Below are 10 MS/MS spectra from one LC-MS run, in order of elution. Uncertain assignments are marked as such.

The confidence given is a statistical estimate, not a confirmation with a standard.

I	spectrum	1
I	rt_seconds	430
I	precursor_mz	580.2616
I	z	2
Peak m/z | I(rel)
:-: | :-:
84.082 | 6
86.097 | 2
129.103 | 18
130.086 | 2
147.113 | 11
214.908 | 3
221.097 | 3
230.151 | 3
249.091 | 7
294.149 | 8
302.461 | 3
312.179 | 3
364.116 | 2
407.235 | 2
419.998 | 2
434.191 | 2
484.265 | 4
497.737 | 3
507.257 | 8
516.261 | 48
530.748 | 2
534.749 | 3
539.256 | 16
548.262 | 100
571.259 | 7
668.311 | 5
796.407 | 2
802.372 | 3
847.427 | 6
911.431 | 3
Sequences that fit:
1. M[+15.9949]TDKNM[+31.9898]LMK, 45%
2. M[+15.9949]TDKNMLM[+31.9898]K, 40%
The site of the modification is ambiguous.
Taxon: Nasonia vitripennis
Fragment assignments (top candidate):
84.082: imm(K-NH3)
86.097: imm(L/I)
129.103: y1-H2O
130.086: y1-NH3
147.113: y1
221.097: a2
249.091: b2
364.116: b3
497.737: y8-H2O^2
548.262: p-CH4SO^2
571.259: p-H2O^2
668.311: y5
796.407: y6
911.431: y7

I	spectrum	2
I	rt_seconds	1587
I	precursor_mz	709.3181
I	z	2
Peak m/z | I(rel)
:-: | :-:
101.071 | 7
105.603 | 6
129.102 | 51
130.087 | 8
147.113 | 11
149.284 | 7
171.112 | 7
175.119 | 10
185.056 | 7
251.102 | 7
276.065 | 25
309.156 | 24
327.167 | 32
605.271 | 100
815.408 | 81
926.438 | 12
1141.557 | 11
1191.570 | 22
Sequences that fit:
1. C[+57.0215]DPTQPIPNSC[+57.0215]K as its M+1 isotope, 90%
Matched intensity: 84%
Cleavages seen: 4 of 11
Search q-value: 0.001
Taxon: Nasonia vitripennis
Stretches of unproven order: C1-D2, P3-Q5, P6-I7, P8-C11
Fragment assignments:
101.071: imm(Q)
129.102: y1-H2O
130.087: y1-NH3
147.113: y1
276.065: b2
309.156: internal PTQ-H2O
327.167: internal PTQ
605.271: y5
815.408: y7
926.438: y8-NH3
1141.557: y10

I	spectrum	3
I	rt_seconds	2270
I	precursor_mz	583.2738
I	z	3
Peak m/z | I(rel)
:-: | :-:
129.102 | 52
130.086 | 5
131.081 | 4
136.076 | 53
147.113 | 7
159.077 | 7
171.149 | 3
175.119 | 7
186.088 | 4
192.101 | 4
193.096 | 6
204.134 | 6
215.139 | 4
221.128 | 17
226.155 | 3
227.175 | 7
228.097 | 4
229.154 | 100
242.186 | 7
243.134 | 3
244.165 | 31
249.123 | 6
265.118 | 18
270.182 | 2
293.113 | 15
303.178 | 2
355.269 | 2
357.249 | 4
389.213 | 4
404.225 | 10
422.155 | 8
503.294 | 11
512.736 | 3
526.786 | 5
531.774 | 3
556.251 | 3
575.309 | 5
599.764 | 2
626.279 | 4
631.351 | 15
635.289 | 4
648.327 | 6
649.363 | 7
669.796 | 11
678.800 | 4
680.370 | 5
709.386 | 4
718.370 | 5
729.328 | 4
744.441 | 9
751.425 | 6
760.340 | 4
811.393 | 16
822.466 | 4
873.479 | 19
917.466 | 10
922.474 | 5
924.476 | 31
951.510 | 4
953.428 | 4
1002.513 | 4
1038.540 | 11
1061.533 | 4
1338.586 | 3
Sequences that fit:
1. NKENHC[+57.0215]GIASSASYPL, 80%
Fragment assignments:
136.076: imm(Y)
229.154: y2
512.736: b9^2
556.251: b10^2
599.764: b11^2
626.279: b12-H2O^2
635.289: b12^2
669.796: b13-H2O^2
678.800: b13^2
760.340: b14^2
953.428: b8
1338.586: b13-H2O

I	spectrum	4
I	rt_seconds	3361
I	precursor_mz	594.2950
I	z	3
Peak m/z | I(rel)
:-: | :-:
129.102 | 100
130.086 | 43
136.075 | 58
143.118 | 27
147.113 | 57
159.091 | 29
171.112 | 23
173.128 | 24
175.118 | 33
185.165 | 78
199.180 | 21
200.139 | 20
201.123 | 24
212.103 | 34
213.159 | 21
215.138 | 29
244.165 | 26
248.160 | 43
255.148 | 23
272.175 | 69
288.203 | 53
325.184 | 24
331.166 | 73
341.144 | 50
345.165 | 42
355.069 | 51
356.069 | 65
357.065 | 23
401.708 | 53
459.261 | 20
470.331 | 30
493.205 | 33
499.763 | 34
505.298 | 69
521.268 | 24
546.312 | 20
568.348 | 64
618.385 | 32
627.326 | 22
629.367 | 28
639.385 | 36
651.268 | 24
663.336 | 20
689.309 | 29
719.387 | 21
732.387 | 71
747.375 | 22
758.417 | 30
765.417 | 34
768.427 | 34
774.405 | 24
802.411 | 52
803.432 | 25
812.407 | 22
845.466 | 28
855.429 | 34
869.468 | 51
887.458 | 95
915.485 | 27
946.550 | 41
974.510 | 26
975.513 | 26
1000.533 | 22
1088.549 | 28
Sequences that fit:
1. ASENLNPTENAISAVTK plus a sodium ion in place of a proton (+21.982 Da), site not determined, 40%
Fragment assignments:
129.102: y1-H2O
130.086: y1-NH3
147.113: y1
201.123: y4-NH3^2
248.160: y2
505.298: y5
618.385: y6
747.375: y14^2
855.429: y16^2

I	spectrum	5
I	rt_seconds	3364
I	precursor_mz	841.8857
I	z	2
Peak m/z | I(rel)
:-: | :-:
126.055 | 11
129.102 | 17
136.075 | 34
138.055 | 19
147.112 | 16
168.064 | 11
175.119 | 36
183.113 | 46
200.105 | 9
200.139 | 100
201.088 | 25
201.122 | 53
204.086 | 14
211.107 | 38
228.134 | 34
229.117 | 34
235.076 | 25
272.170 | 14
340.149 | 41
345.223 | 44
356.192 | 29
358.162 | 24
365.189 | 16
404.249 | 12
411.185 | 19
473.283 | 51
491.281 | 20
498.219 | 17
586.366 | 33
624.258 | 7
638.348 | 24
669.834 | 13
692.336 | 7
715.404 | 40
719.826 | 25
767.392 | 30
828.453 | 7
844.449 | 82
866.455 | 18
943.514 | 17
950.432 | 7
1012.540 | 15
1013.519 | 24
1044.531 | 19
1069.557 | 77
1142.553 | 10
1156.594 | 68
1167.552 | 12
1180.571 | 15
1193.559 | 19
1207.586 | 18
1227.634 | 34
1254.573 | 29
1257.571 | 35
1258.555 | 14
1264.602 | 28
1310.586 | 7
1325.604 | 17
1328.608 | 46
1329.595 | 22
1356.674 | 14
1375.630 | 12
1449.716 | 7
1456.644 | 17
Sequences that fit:
1. EVEASGS[+79.9663]VEEIQGIR, 99%
Matched intensity: 49%
Cleavages seen: 11 of 14
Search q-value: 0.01
Taxon: Nasonia vitripennis
Stretches of unproven order: E1-V2, G6-S7, G13-I14
Fragment assignments:
175.119: y1
201.088: internal EA
201.122: a2
211.107: b2-H2O
229.117: b2
340.149: b3-H2O
345.223: y3
358.162: b3
411.185: b4-H2O
473.283: y4
498.219: b5-H2O
586.366: y5
715.404: y6
844.449: y7
943.514: y8
1012.540: y9-H3PO4
1069.557: y10-H3PO4
1156.594: y11-H3PO4
1167.552: y10
1227.634: y12-H3PO4
1254.573: y11
1325.604: y12
1356.674: y13-H3PO4

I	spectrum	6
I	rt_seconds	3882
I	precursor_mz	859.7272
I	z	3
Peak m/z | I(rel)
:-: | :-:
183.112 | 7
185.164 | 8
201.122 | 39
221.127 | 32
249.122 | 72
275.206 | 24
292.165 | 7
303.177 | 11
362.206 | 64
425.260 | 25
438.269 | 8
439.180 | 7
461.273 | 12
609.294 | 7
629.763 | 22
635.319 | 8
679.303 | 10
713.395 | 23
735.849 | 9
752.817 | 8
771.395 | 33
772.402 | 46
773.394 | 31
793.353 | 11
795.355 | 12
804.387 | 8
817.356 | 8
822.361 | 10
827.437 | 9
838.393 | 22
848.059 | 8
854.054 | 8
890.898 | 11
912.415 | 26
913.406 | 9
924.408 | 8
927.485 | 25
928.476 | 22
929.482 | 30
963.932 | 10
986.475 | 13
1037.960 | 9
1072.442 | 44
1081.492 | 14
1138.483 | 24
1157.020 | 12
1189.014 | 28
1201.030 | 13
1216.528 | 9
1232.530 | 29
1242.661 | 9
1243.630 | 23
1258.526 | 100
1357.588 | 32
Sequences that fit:
1. LSTDSFFFKGEYM[+15.9949]TGDQFYKK, carrying a sodium ion in place of a proton (+21.982 Da) at an undetermined site, 40%
Fragment assignments:
183.112: b2-H2O
201.122: b2
275.206: y2
438.269: y3
713.395: y5
752.817: y12^2
854.054: p-NH3^3
963.932: y15^2
986.475: y8
1138.483: y18^2
1157.020: y19-CH4SO^2
1189.014: y19^2
1232.530: y20^2

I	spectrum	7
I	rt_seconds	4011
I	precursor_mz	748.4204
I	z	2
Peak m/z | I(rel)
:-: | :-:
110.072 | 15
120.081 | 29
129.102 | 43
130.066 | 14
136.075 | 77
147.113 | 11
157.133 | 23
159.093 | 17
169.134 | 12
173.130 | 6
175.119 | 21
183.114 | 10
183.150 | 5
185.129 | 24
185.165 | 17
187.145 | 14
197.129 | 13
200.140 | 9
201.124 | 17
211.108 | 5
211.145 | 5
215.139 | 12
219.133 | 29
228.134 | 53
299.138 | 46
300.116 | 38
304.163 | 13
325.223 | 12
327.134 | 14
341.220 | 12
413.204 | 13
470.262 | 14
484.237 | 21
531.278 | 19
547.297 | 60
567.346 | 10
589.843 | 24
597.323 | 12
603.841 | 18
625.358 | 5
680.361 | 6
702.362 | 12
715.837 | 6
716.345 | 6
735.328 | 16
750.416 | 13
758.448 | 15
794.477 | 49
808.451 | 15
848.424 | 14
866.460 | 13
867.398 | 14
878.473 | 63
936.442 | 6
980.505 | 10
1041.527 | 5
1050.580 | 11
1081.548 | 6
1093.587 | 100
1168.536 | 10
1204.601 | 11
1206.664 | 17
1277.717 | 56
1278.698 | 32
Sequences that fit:
1. LNLEKPVPSDIAIS, 99%
Matched intensity: 41%
Cleavages seen: 7 of 13
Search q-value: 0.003
Stretches of unproven order: L1-N2, K5-V7, P8-D10, I13-S14
Fragment assignments:
200.140: a2
201.124: y2-H2O
211.108: b2-NH3
219.133: y2
228.134: b2
300.116: internal PSD
325.223: internal KPV
341.220: b3
413.204: internal PSDI
470.262: b4
484.237: internal PSDIA
547.297: b10^2
597.323: internal PSDIAI
603.841: b11^2
702.362: y7
794.477: b7
1093.587: b10
1206.664: b11
1277.717: b12

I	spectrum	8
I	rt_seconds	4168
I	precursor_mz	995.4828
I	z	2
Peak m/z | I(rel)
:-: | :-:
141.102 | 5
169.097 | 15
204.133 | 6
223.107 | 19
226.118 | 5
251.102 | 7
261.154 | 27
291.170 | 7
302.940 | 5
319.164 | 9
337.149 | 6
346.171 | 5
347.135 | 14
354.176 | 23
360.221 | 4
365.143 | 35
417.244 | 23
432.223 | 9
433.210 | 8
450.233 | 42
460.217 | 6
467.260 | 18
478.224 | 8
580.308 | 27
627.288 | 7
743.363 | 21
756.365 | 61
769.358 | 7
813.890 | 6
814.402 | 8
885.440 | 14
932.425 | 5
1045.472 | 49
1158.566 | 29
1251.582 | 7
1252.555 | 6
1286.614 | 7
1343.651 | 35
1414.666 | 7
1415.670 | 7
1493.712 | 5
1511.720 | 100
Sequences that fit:
1. SYGGLPAGQIC[+57.0215]AAYYGVGGK as its M+1 isotope, 99%
Matched intensity: 89%
Cleavages seen: 16 of 19
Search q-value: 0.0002
Taxon: Nasonia vitripennis
Stretches of unproven order: S1-Y2, G19-K20
Fragment assignments:
141.102: internal PA-CO
169.097: internal PA
204.133: y2
223.107: a2
226.118: internal PAG
251.102: b2
261.154: y3
337.149: a4
347.135: b4-H2O
354.176: internal PAGQ
360.221: y4
365.143: b4
417.244: y5
450.233: a5
460.217: b5-H2O
467.260: internal PAGQI
478.224: b5
580.308: y6
627.288: internal PAGQIC[+57.0215]
743.363: y7
756.365: y15^2
814.402: y8
885.440: y9
1045.472: y10
1158.566: y11
1286.614: y12
1343.651: y13
1414.666: y14
1415.670: y14 13C
1511.720: y15

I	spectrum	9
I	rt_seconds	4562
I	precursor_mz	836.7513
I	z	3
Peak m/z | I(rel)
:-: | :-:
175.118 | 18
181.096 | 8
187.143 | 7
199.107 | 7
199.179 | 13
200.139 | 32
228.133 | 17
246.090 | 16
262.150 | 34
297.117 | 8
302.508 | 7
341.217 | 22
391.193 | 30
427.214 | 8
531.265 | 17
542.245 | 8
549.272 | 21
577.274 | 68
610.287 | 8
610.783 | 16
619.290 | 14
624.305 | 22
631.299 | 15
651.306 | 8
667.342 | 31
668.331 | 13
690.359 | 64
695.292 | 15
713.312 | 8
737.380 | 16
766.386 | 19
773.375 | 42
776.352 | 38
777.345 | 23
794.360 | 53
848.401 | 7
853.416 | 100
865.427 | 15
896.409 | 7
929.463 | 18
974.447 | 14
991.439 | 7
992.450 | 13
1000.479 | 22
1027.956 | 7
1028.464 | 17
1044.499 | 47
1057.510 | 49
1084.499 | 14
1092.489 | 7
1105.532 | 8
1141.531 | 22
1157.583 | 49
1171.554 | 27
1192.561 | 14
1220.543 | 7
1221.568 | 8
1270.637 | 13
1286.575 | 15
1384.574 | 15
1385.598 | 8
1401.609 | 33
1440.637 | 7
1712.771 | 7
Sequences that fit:
1. QGQAKPDGPETQIIDYVTQQYK as its M+1 isotope, 60%
Fragment assignments:
297.117: b3-NH3
549.272: y4-NH3
610.287: b12-H2O^2
610.783: b12-NH3^2
619.290: b12^2
667.342: y5
929.463: y7
991.439: b10-NH3
992.450: b10-NH3 13C
1044.499: y8
1092.489: b11-NH3
1157.583: y9
1220.543: b12-NH3

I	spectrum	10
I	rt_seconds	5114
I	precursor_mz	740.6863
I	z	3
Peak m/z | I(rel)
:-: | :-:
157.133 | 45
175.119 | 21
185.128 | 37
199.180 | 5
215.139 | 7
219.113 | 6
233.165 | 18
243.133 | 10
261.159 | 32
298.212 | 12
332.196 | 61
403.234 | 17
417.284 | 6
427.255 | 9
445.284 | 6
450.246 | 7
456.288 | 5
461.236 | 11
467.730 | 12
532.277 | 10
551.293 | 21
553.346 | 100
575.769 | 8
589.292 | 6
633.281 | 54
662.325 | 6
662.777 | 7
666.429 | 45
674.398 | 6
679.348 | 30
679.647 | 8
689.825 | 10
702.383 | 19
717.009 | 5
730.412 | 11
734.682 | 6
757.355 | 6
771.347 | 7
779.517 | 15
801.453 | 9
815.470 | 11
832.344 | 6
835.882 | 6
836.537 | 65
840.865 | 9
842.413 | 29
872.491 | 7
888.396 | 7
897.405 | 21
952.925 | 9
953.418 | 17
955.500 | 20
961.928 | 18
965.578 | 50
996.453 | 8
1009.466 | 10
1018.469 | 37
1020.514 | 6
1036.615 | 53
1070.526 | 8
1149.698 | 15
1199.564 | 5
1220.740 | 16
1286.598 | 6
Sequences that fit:
1. ALLELQLDSEDLYQTFQR + a calcium ion in place of two protons (+37.947 Da) (site open), 90%
Taxon: Nasonia vitripennis
Fragment assignments:
157.133: a2
175.119: y1
185.128: b2
298.212: b3
427.255: b4
450.246: y3
551.293: y4
662.325: y5-NH3
679.348: y5
717.009: y17^3
734.682: p-H2O^3
832.344: y13-NH3^2
840.865: y13^2
842.413: y6
888.396: y14-H2O^2
897.405: y14^2
952.925: y15-H2O^2
953.418: y15-NH3^2
955.500: y7
961.928: y15^2
1009.466: y16-H2O^2
1018.469: y16^2
1070.526: y8
1199.564: y9
1286.598: y10

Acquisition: Organism of origin: Nasonia vitripennis. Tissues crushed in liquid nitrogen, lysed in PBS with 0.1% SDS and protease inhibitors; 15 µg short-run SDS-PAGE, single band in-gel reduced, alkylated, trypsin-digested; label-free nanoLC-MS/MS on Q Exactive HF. Enzyme: trypsin. Note that the instrument was Q Exactive HF.